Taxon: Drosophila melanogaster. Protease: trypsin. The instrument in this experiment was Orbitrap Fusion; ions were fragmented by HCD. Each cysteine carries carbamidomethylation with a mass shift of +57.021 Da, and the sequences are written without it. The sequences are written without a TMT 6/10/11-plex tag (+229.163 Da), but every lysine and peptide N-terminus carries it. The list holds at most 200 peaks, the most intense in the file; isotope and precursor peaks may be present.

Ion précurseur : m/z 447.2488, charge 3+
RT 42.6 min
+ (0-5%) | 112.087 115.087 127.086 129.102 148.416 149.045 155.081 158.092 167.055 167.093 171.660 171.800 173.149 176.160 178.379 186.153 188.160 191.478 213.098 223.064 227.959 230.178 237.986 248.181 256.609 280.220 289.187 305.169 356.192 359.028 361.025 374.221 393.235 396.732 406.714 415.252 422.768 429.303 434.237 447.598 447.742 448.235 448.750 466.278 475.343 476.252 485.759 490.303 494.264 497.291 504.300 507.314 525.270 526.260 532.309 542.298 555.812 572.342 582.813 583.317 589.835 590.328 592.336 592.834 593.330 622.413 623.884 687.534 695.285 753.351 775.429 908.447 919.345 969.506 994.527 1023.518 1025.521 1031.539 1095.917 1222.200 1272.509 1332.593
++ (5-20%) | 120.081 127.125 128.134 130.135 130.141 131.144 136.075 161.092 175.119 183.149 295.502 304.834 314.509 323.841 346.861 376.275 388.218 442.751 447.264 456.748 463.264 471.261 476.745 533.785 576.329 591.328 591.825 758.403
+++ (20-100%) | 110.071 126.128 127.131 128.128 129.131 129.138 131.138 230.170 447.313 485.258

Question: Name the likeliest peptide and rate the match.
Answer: YRPEHGPIAA - 0.98

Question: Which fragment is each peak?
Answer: imm(H) 110.071, imm(R-NH3) 112.087, tag reporter 126.128, tag reporter 127.125, tag reporter 127.131, tag reporter 128.128, tag reporter 128.134, tag reporter 129.131, tag reporter 129.138, tag reporter 130.135, tag reporter 130.141, tag reporter 131.138, tag reporter 131.144, imm(Y) 136.075, y2 161.092, cleaved tag 230.170, b4++ 388.218, b1 393.235, b5++ 456.748, b6-H2O++ 476.252, b6-NH3++ 476.745, b6++ 485.258, b6++ isotope 485.759, b7-NH3++ 525.270, b2-NH3 532.309, b7++ 533.785, b8++ 590.328, b4-NH3 758.403, b4 775.429, b6 969.506